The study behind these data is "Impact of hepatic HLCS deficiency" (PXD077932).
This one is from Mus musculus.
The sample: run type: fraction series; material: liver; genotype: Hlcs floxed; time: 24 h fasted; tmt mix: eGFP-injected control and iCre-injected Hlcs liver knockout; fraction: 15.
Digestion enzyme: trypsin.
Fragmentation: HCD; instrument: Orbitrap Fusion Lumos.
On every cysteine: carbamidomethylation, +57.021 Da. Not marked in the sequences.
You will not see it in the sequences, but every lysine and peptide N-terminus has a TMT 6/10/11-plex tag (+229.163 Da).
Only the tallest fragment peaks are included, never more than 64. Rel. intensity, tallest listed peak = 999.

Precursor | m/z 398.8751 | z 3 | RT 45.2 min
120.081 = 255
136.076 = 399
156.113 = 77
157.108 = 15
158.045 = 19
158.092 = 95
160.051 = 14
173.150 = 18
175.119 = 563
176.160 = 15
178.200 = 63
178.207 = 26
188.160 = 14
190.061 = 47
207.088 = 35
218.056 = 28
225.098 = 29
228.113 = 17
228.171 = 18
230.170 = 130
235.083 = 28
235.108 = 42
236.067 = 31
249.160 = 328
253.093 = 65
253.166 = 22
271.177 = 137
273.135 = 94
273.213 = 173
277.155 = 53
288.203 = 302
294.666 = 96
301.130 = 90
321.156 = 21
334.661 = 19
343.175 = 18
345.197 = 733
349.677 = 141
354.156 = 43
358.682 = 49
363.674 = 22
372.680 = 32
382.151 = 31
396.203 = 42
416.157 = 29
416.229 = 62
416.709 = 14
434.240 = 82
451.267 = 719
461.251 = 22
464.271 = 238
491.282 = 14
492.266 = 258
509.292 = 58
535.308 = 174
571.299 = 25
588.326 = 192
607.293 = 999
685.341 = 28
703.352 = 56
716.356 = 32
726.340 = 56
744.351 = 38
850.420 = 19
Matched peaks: 120.081 is imm(F), 136.076 is imm(Y), 157.108 is y1-H2O, 158.092 is y1-NH3, 175.119 is y1, 225.098 is int(DH-CO), 230.170 is whole tag, 249.160 is int(YI-CO), 253.093 is int(DH), 271.177 is y2-NH3, 273.135 is int(HY-CO), 277.155 is int(YI), 288.203 is y2, 294.666 is y4²⁺, 301.130 is int(HY), 343.175 is y5-H2O²⁺, 345.197 is b1, 363.674 is b4-H2O²⁺, 372.680 is b4²⁺, 416.157 is int(DHY), 416.709 is y6-H2O²⁺, 434.240 is y3-NH3, 451.267 is y3, 464.271 is a2, 492.266 is b2, 571.299 is y4-NH3, 588.326 is y4, 607.293 is b3, 685.341 is y5-H2O, 703.352 is y5, 716.356 is a4, 726.340 is b4-H2O, 744.351 is b4, 850.420 is y6
Plausible peptides:
* DFDHYIR, 99%
Mass error: +0.2 ppm; Cleavages seen: 6 of 6; Taxon: Mus musculus; Precursor neutral mass: 1193.603 Da